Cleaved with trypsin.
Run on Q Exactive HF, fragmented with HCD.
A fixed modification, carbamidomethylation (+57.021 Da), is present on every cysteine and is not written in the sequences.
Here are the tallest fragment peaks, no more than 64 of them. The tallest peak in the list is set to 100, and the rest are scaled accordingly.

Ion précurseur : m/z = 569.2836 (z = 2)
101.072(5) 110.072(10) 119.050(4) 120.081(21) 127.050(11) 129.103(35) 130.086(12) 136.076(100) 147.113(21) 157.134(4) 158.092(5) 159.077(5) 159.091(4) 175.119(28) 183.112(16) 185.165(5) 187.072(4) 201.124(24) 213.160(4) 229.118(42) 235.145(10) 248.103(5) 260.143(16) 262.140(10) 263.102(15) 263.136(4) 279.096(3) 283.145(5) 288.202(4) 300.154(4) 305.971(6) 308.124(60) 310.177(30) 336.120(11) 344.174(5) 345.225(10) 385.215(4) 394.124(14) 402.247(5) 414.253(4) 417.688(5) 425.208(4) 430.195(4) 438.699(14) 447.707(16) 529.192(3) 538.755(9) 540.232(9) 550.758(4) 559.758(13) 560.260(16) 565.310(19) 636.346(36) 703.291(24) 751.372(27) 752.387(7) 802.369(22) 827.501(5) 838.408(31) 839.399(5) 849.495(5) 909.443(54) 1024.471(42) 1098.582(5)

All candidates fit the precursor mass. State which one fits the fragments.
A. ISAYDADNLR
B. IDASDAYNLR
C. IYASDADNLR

Candidate B, IDASDAYNLR.

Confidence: highly likely
Matched peaks: imm Y 136.076, y1-NH3+ 158.092, int AS 159.077, y1+ 175.119, int DA 187.072, a2+ 201.124, b2+ 229.118, y2+ 288.202, b3+ 300.154, y3+ 402.247, y4+ 565.310, y5+ 636.346, y6+ 751.372, y7+ 838.408, y8+ 909.443, y9+ 1024.471